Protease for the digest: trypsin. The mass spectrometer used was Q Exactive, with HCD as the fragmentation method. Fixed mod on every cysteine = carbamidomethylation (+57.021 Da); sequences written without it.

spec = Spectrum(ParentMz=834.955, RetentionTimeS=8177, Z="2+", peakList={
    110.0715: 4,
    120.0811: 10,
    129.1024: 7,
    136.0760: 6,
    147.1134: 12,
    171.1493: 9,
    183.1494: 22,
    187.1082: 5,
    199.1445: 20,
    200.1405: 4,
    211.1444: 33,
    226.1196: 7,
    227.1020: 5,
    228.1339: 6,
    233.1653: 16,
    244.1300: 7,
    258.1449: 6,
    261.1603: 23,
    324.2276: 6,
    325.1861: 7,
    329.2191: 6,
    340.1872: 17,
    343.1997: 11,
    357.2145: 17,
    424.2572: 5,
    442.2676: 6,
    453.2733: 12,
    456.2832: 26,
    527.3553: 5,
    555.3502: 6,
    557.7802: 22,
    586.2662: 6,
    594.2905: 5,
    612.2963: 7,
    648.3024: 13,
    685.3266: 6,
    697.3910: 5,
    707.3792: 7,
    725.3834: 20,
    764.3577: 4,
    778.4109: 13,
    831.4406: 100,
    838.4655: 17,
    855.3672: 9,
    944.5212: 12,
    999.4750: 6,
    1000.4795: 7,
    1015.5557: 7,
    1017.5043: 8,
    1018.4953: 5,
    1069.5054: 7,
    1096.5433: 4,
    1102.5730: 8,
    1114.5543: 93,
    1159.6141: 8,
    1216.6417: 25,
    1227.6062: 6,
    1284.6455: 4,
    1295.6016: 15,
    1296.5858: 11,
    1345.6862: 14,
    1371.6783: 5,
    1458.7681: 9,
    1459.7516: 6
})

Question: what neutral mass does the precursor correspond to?
Take the m/z, subtract 1.00728, multiply what remains by 2, and you get 1667.895 Da.

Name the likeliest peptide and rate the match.
LPLEGGSAIPGTGCLVK 99%

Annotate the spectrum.
y1-H2O+ 129.1024
y1+ 147.1134
a2+ 183.1494
b2+ 211.1444
b3+ 324.2276
int PLE 340.1872
b4+ 453.2733
int PGTGCL 586.2662
a8+ 697.3910
b8-H2O+ 707.3792
b8+ 725.3834
y16++ 778.4109
y8+ 831.4406
b9+ 838.4655
y9+ 944.5212
y10+ 1015.5557
y11+ 1102.5730
y12+ 1159.6141
y13+ 1216.6417
y14+ 1345.6862
y15+ 1458.7681

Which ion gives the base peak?
m/z 831.4406 is y8+: the last 8 residues (PGTGCLVK), charge 1+.

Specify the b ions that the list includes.
b2, b3, b4, b8 and b9.

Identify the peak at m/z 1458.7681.
The peak at m/z 1458.7681 belongs to y15+, i.e. the last 15 residues (LEGGSAIPGTGCLVK), charge 1+.

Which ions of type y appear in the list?
y1, y8, y9, y10, y11, y12, y13, y14, y15 and y16.